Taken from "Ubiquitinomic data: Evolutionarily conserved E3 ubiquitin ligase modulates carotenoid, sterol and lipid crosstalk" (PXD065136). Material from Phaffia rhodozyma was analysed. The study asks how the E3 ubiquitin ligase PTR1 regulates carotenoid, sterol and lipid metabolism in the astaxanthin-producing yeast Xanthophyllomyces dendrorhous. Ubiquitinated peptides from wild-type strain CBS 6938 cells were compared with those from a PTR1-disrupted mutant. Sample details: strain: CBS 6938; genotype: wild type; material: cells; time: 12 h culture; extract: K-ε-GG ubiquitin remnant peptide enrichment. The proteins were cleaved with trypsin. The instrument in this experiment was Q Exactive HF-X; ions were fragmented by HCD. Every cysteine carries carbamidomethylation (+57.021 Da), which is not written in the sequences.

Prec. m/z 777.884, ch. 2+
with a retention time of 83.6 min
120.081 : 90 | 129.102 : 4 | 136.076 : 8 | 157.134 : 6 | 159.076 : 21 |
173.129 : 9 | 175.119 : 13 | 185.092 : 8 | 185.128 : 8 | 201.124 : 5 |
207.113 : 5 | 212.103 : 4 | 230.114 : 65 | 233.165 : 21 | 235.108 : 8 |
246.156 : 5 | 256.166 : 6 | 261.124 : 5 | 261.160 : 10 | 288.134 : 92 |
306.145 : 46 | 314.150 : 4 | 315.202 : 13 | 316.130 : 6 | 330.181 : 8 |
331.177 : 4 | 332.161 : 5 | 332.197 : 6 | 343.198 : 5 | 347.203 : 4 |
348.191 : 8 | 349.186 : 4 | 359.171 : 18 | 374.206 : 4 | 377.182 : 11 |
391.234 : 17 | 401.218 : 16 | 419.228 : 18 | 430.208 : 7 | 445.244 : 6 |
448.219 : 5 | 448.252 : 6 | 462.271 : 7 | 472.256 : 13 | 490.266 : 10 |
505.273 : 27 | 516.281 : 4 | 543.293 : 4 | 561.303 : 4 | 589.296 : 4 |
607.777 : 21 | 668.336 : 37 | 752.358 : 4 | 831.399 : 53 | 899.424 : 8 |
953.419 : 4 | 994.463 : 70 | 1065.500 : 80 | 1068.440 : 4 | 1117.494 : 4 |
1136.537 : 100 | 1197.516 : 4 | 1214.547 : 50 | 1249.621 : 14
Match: ASFIAAYYYGTTAR, 0.99
Formula: C73H103N17O21; Calculated mass: 1553.7514 Da; Share of listed intensity explained: 74%; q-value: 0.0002; Source protein: Membrane-associated, eicosanoid/glutathione metabolism (MAPEG) protein (A0A0F7SJL2); Residues: 108-121; Taxon: Phaffia rhodozyma; Observed mass: 1553.753 Da
Ions assigned: 175.119 [y1], 246.156 [y2], 347.203 [y3], 448.252 [y4], 505.273 [y5], 668.336 [y6], 831.399 [y7], 994.463 [y8], 1065.500 [y9], 1136.537 [y10], 1249.621 [y11], 159.076 [b2], 306.145 [b3], 419.228 [b4], 490.266 [b5], 561.303 [b6], 330.181 [y3-NH3], 288.134 [b3-H2O], 401.218 [b4-H2O], 472.256 [b5-H2O], 543.293 [b6-H2O], 391.234 [a4], 462.271 [a5], 157.134 [IA-CO internal], 185.128 [IA internal], 207.113 [SF-CO internal], 233.165 [FI-CO internal], 235.108 [SF internal], 256.166 [IAA internal], 261.160 [FI internal], 332.197 [FIA internal], 348.191 [SFI internal], 120.081 [Imm-F], 136.076 [Imm-Y]